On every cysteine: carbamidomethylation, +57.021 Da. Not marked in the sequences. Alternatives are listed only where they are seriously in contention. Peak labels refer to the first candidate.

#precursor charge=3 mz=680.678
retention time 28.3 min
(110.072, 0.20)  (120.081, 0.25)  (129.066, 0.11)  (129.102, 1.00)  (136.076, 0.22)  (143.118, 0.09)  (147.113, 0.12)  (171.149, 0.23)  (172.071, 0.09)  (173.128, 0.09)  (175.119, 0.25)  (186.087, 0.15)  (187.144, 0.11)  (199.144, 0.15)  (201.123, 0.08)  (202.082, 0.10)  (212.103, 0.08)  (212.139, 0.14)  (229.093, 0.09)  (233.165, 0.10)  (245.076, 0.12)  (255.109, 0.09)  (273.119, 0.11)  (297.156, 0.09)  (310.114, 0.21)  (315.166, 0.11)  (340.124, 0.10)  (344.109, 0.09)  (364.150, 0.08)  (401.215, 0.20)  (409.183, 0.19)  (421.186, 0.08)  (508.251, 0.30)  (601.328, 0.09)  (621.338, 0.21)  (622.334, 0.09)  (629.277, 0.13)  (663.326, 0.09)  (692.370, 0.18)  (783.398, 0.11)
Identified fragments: 175.12 [y1 +R]; 129.07 [b2 +AG]; 508.25 [b7]
Best candidate: AGAGPPGAQGPGPEGQSPAPALR
Probability: 0.60
Not ruled out: other, 0.40
Observed mass: 2039.012 Da

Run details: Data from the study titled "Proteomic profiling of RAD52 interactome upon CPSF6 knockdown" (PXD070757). Sample organism: Homo sapiens. Experimental condition: strain: HEK293T; material: cells; genotype: control shRNA; treatment: RAD52-FLAG bait; extract: anti-FLAG immunoprecipitation. enzyme=trypsin. Fragmentation was carried out by HCD, with Q Exactive as the instrument.